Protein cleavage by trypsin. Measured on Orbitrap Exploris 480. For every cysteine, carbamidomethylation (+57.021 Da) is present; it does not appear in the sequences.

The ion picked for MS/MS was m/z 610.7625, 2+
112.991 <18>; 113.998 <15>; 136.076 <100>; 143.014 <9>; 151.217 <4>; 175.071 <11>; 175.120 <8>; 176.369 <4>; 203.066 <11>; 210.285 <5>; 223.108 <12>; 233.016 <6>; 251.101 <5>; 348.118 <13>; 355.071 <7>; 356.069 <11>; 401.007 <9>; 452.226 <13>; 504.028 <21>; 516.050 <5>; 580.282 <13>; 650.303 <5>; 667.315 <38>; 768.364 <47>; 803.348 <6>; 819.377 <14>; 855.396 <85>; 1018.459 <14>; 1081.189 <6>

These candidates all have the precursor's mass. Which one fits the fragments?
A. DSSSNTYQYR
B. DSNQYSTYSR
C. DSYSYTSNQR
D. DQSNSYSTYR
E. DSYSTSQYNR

E fits best. b and y ions matched in the spectrum: 3 for A, 3 for B, 5 for C, 1 for D and 8 for E.

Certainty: confident, 99%
Labelled peaks: 175.120 y1, 452.226 y3, 580.282 y4, 667.315 y5, 768.364 y6, 855.396 y7, 1018.459 y8, 203.066 b2, 348.118 b3-H2O, 175.071 a2, 223.108 int(SY-CO), 251.101 int(SY), 136.076 Imm-Y